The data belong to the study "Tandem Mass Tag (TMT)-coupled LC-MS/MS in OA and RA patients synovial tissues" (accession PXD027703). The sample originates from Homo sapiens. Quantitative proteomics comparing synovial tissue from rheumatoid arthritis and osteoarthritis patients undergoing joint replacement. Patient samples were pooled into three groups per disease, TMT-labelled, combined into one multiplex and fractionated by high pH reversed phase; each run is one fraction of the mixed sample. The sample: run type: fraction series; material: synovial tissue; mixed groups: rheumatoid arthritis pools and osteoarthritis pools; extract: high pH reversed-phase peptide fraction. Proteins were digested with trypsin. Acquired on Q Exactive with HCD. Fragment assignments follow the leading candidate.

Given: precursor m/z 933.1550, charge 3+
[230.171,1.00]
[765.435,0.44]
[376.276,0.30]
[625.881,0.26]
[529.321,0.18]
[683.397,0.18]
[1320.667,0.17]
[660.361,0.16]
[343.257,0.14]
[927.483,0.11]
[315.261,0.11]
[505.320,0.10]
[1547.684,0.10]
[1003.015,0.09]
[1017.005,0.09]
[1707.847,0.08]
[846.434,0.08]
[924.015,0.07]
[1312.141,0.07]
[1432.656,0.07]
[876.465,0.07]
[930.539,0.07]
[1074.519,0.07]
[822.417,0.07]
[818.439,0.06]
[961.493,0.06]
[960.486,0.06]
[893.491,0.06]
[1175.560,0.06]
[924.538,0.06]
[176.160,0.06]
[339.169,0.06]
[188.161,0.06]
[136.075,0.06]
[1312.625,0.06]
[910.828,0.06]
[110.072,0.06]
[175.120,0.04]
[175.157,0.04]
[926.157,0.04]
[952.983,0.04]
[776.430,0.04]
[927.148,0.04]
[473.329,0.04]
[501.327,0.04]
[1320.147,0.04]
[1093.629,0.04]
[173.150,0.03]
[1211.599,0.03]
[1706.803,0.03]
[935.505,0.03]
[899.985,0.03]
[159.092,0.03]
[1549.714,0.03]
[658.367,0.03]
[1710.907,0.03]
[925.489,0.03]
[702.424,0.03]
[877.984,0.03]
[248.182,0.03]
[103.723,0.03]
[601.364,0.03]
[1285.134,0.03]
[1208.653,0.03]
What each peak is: 136.075 = immonium Y; 159.092 = immonium W; 230.171 = cleaved tag; 315.261 = a1; 343.257 = b1; 376.276 = y1; 501.327 = a3; 505.320 = y2; 529.321 = b3; 625.881 = y6²⁺; 660.361 = b4; 683.397 = y7²⁺; 765.435 = y4; 776.430 = y9²⁺; 818.439 = a5; 846.434 = b5; 876.465 = y5-NH3; 893.491 = y5; 927.148 = prec-H2O³⁺; 927.483 = prec-NH3³⁺; 952.983 = b13²⁺; 960.486 = b6; 961.493 = b6 13C; 1017.005 = b14²⁺; 1074.519 = b7; 1175.560 = b8; 1211.599 = b17²⁺; 1432.656 = b11; 1547.684 = b12
Proposed peptide: (tmt)-LGEMWNNTAADDK(tmt)QPYEK(tmt)
Probability correct: 0.99
Next best: none
Precursor mass error: +2.5 ppm | Backbone bonds with an ion: 14 of 17 | Protein: High mobility group protein B1 (HMGB1, P09429) | Position in protein: 129-146 | Taxon: Homo sapiens | Precursor neutral mass: 2796.443 Da | Order not fixed by the main ion series: G2-E3, A10-D11, P15-Y16